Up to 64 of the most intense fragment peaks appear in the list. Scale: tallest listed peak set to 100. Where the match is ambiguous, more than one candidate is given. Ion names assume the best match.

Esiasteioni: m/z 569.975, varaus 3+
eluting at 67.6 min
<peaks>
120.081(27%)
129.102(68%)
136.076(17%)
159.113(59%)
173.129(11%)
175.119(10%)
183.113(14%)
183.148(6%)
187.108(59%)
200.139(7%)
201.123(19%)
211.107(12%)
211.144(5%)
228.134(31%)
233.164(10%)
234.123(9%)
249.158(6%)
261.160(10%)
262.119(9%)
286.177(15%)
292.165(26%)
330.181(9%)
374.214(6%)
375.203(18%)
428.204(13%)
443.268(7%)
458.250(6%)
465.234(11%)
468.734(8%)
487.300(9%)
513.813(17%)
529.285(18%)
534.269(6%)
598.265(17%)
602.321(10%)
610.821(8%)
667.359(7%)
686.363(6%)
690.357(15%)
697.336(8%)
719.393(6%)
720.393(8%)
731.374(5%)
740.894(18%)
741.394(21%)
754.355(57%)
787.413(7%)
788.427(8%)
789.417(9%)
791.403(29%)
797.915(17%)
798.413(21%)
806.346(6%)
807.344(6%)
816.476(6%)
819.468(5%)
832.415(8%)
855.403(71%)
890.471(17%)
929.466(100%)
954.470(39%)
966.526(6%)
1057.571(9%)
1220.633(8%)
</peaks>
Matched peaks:
y1 175.119
y3 374.214
y4 487.300
y5 602.321
y6 731.374
y7 832.415
y8 929.466
y8^2+ 465.234
y9 1057.571
y9^2+ 529.285
y10 1220.633
y10^2+ 610.821
y11^2+ 667.359
y12^2+ 740.894
y13^2+ 797.915
b2 228.134
b3 375.203
b2-NH3 211.107
a2 200.139
imm F 120.081
imm Y 136.076
y12^2+ 13C 741.394
y13^2+ 13C 798.413
Peptide candidates:
1) INFLYKPTEDLQAR (confident)
Mods: none
Molecular formula: C78H122N20O23
Explained intensity: 36%
Cleavages seen: 12 of 13
From protein: TonB-dependent receptor (DWX27_06960, A0AAQ0RTQ3)
Species: Bacteroides intestinalis
Probable co-eluting peptide: SVVTGVEM[+15.9949]FR (2+, m/z 570.79): b2 187.108, b3 286.177, y4 598.265, y5 697.336, y6 754.355, y7 855.403, y8 954.470

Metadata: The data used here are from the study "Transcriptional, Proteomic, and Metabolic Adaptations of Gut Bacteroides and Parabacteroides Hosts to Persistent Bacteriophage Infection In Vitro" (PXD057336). Enzymatic digestion was performed using trypsin. Fragmentation: HCD; instrument: Orbitrap Exploris 480.